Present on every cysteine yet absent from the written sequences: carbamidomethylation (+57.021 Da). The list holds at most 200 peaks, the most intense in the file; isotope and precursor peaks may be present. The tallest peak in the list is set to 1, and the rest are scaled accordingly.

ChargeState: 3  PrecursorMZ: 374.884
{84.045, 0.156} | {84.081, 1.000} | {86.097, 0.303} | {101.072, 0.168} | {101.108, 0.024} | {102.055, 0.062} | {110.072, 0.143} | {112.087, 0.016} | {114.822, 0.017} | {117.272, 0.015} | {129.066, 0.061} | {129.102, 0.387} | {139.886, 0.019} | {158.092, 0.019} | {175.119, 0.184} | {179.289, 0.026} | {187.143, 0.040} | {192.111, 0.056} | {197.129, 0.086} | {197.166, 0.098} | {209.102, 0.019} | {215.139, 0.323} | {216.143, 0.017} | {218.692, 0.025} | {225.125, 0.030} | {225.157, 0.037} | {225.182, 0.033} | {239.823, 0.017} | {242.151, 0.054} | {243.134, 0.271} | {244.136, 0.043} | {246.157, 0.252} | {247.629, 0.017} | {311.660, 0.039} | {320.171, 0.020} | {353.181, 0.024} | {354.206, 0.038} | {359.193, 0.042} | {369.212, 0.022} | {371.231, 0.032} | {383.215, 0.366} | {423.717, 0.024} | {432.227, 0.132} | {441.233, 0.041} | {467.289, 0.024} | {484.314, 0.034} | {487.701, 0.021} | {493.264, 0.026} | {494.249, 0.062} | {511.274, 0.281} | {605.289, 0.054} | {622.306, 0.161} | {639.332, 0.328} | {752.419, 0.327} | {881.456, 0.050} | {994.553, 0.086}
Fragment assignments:
- y1, 175.119
- y2, 246.157
- y3, 383.215
- y3++, 192.111
- y4, 511.274
- y5, 639.332
- y5++, 320.171
- y6, 752.419
- y7, 881.456
- y7++, 441.233
- y8, 994.553
- b3, 371.231
- b4, 484.314
- y1-NH3, 158.092
- y4-H2O, 493.264
- y4-NH3, 494.249
- y4-NH3++, 247.629
- y5-NH3, 622.306
- y5-NH3++, 311.660
- y7-H2O++, 432.227
- b2-NH3, 225.157
- b3-NH3, 354.206
- b4-NH3, 467.289
- a1, 101.108
- parent-NH3+++, 369.212
- int(HA), 209.102
- int(LE-CO), 215.139
- int(LE-H2O), 225.125
- int(IQ), 242.151
- int(LE), 243.134
- Imm-E-H2O, 84.045
- Imm-K-NH3, 84.081
- Imm-L/I, 86.097
- Imm-Q, 101.072
- Imm-E, 102.055
- Imm-H, 110.072
- Imm-R-NH3, 112.087
- int(LE-CO) M+1, 216.143
- int(LE) M+1, 244.136
Proposed peptides:
#1 KLEIQQHAR: high, 99%
Mods: none | Intensity explained: 84% | Bond coverage: 8 of 8 | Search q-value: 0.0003 | Species: Saccharomyces cerevisiae | Measured neutral mass: 1121.630 Da | Order not shown by the fragments: none

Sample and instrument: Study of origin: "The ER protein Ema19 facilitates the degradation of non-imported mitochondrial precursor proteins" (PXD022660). Species listed for the study: Chlamydomonas reinhardtii and Saccharomyces cerevisiae. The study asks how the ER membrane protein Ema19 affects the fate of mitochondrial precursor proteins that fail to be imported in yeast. Experimental condition: material: cell lysate; medium: full medium with 2% glucose; extract: GFP-Trap co-immunoprecipitation, on-bead tryptic digest. Proteins were digested with trypsin. Instrument = Q Exactive HF. Fragment m/z values are singly charged equivalents where a charge could be assigned, and as recorded otherwise.